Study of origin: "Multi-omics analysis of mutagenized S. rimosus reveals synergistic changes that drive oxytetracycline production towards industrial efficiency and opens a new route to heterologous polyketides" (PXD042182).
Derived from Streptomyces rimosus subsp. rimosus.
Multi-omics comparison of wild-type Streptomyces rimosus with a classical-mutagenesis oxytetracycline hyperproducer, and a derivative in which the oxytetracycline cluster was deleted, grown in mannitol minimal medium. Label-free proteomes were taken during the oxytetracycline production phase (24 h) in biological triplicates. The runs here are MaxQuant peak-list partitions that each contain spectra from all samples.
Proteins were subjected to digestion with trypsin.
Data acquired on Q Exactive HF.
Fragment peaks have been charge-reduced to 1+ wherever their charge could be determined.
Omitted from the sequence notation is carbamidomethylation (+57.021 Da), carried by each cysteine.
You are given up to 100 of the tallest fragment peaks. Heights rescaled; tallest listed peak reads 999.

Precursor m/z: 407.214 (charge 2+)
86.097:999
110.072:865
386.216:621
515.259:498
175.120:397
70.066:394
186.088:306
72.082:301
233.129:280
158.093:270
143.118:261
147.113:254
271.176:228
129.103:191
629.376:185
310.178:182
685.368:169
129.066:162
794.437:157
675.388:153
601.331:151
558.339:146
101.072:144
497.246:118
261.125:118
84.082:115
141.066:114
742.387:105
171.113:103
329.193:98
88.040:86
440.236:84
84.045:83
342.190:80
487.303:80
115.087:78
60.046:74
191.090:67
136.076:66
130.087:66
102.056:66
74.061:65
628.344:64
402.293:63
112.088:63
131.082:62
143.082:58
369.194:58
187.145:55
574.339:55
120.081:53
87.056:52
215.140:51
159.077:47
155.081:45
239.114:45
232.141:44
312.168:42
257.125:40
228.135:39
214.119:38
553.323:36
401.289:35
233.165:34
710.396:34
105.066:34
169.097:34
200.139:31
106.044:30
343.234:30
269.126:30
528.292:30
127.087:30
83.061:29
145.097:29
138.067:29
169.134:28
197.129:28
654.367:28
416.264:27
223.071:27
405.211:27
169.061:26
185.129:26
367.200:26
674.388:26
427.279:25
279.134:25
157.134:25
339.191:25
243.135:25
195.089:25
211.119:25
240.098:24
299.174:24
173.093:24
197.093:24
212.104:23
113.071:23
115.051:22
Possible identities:
  AGGLEGPGR, 0.99
Elemental formula: C33H56N12O12; Calculated mass: 812.4141 Da; Matched intensity: 51%; Backbone bonds with an ion: 8 of 8; Organism: Streptomyces rimosus; Observed mass: 812.413 Da
Fragment annotation:
  86.097 imm(L/I)
  386.216 y4
  515.259 y5
  175.120 y1
  70.066 imm(P)
  186.088 b3
  158.093 a3
  143.118 internal-GL-CO
  271.176 a4
  685.368 y7
  129.066 b2
  101.072 a2
  497.246 y5-H2O
  742.387 y8
  171.113 internal-GL
  329.193 y3
  84.045 imm(E-H2O)
  102.056 imm(E)
  628.344 y6
  112.088 imm(R-NH3)
  369.194 y4-NH3
  87.056 internal-GG-CO
  215.140 internal-LE-CO
  155.081 internal-GP
  232.141 y2
  312.168 y3-NH3
  228.135 internal-GGL
  127.087 internal-GP-CO
  243.135 internal-LE
  299.174 b4
  212.104 internal-GPG
  115.051 internal-GG